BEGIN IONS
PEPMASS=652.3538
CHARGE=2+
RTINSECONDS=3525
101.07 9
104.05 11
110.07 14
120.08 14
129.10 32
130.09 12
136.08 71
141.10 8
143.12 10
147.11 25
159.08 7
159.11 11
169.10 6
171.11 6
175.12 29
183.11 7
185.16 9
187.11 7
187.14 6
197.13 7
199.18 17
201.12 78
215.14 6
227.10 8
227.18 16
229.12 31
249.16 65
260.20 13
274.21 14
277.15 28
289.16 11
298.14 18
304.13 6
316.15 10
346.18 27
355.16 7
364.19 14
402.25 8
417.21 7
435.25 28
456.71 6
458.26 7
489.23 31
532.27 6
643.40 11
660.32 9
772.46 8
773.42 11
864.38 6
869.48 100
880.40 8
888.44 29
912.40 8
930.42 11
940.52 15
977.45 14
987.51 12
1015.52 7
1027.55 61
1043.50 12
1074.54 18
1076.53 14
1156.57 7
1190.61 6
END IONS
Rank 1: LYSAPEQLLGGR
How sure: secure
Molecular formula: C58H94N16O18; Calculated mass: 1302.6932 Da; Precursor error: -0.1 ppm; Share of listed intensity explained: 52%; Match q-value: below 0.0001; Protein: Serine/threonine protein kinase (MXAN_4434, Q1D418); Taxon: Myxococcus xanthus; Precursor neutral mass: 1302.693 Da
Explained peaks: 101.07 Imm-Q, 136.08 Imm-Y, 141.10 int(AP-CO), 143.12 int(LG-CO), 159.08 int(SA), 169.10 int(AP), 171.11 int(LG), 175.12 y1, 199.18 int(LL-CO), 227.10 int(PE), 227.18 int(LL), 249.16 a2, 277.15 b2, 289.16 y3, 298.14 int(APE), 346.18 b3-H2O, 355.16 int(PEQ), 364.19 b3, 402.25 y4, 417.21 b4-H2O, 435.25 y8^2, 532.27 b5, 869.48 y8, 940.52 y9, 1027.55 y10, 1190.61 y11

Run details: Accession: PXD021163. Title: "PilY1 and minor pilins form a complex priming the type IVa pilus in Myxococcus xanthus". Sample source (organism): Myxococcus xanthus DK 1622. Recorded for this sample: strain: DK1622 derivative. Digestion: trypsin. The measurements were made on Q Exactive.